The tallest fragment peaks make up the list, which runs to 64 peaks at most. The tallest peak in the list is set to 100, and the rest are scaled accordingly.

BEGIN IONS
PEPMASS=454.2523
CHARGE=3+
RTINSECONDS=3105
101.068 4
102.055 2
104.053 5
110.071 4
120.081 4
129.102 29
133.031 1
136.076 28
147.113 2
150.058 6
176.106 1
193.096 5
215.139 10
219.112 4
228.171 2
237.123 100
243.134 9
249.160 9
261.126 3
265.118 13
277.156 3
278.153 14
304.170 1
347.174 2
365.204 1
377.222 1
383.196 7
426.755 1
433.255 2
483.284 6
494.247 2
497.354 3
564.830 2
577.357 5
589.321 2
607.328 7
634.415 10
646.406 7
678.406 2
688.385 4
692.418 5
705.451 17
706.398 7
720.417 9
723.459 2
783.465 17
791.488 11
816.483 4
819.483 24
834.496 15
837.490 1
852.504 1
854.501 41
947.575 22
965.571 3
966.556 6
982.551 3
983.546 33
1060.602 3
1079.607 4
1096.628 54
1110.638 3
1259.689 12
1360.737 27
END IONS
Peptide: TYLEAHRIVKM 99%
Theoretical neutral mass: 1359.7333 Da
Precursor mass error: +1.3 ppm
Order not shown by the fragments: R7-I8
What each peak is:
102.06	immonium E
104.05	immonium M
110.07	immonium H
136.08	immonium Y
150.06	y1
215.14	internal LE-CO
228.17	internal VK
237.12	a2
243.13	internal LE
249.16	internal YL-CO
261.13	y2-NH3
265.12	b2
277.16	internal YL
278.15	y2
365.20	internal AHR
377.22	y3
494.25	internal EAHR
497.35	internal RIVK
646.41	y5
783.47	y6
854.50	y7
983.55	y8
1079.61	y9-NH3
1096.63	y9
1259.69	y10
1360.74	parent

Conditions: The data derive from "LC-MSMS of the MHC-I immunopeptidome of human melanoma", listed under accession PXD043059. Derived from Homo sapiens. The sample: extract: MHC class I immunoprecipitated peptides. No protease digestion was performed before the peptides were measured. The spectra were recorded on orbitrap.